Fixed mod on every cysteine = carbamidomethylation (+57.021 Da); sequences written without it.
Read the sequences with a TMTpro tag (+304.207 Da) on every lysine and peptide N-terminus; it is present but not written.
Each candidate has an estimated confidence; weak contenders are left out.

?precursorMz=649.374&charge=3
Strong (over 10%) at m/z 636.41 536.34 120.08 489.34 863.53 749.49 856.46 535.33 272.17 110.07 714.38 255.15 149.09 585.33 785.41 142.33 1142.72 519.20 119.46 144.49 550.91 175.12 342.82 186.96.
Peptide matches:
1. LAFLNVQAAEEALPR | 99%
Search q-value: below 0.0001
Source protein: Glycerol-3-phosphate dehydrogenase, mitochondrial (Gpd2, Q64521)
Position in protein: 558-572
Organism: Mus musculus
Precursor neutral mass: 1945.100 Da
Peak labels: 175.12 = y1, 272.17 = y2, 585.33 = y5, 714.38 = y6, 785.41 = y7, 856.46 = y8, 489.34 = b2, 636.41 = b3, 749.49 = b4, 863.53 = b5, 255.15 = y2-NH3, 120.08 = F immonium

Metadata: The sample analysed here came from Mus musculus. Sample conditions: material: medial prefrontal cortex. The digestion used trypsin. Measured on Orbitrap Fusion Lumos.